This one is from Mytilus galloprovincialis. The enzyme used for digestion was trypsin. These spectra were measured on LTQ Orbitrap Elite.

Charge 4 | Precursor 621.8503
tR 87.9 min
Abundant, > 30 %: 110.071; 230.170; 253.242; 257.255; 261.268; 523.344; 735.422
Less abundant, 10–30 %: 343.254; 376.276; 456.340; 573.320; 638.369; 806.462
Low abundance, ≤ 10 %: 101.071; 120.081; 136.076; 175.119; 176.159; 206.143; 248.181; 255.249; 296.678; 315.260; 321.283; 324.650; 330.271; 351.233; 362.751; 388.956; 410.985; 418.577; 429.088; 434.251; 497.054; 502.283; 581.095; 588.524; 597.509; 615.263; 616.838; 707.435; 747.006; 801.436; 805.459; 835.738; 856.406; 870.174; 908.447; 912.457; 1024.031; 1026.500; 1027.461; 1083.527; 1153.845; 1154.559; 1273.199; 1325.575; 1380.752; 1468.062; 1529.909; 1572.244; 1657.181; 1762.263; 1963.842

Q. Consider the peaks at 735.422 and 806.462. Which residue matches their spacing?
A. Between the peaks lies a gap of 71.040, matching alanine (A), for which the residue mass is 71.037.

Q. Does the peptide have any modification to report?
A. Yes. Modification list: a TMT 6/10/11-plex tag on the N-terminus, a TMT 6/10/11-plex tag on K8 and a TMT 6/10/11-plex tag on K15.

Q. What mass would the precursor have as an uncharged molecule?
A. By the relation M = (m/z − 1.00728) × 4, M is 2483.372 Da.

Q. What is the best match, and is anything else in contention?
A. [TMT6plex]-IIHDNQNK[TMT6plex]EQAPDFK[TMT6plex]
Reliability: 99%
Other possibilities: none found

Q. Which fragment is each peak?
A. 101.071 immonium Q; 110.071 immonium H; 120.081 immonium F; 230.170 whole tag; 315.260 a1; 343.254 b1; 376.276 y1; 456.340 b2; 523.344 y2; 638.369 y3; 735.422 y4; 806.462 y5